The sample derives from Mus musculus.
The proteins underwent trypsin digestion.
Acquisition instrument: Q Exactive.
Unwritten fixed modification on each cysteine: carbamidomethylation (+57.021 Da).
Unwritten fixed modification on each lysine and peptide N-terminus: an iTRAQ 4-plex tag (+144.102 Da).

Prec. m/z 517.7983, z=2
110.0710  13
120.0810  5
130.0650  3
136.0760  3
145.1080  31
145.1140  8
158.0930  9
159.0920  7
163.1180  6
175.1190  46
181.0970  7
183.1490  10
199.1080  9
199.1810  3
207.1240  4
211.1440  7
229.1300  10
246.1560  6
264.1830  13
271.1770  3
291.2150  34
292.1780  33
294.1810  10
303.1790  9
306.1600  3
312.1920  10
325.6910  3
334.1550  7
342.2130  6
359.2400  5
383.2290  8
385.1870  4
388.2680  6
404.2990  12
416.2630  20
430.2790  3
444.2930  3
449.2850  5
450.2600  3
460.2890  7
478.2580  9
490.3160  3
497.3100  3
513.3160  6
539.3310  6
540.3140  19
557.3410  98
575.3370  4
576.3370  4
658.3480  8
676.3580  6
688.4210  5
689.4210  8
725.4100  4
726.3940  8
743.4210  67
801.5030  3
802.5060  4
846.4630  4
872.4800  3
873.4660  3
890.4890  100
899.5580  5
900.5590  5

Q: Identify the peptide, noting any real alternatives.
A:
1) FWPTIAR 0.99

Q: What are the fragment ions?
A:
557.3410 y5+
743.4210 y6+
175.1190 y1+
292.1780 b1+
145.1080 tag ion
540.3140 y5-NH3+
264.1830 a1+
229.1300 y2-NH3+
294.1810 internal PTI-H2O
312.1920 internal PTI
478.2580 b2+
158.0930 y1-NH3+
199.1080 internal PT
383.2290 internal PTIA
726.3940 y6-NH3+
658.3480 b4-H2O+
181.0970 internal PT-H2O
159.0920 W immonium
460.2890 y4+
539.3310 y5-H2O+
342.2130 y3-NH3+
676.3580 b4+
246.1560 y2+
120.0810 F immonium
359.2400 y3+
385.1870 internal WPT
725.4100 y6-H2O+
450.2600 a2+

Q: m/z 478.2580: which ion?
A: The ion b2+ accounts for m/z 478.2580: the first 2 residues (FW), charge 1+.

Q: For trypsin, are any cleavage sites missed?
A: Missed cleavages: none.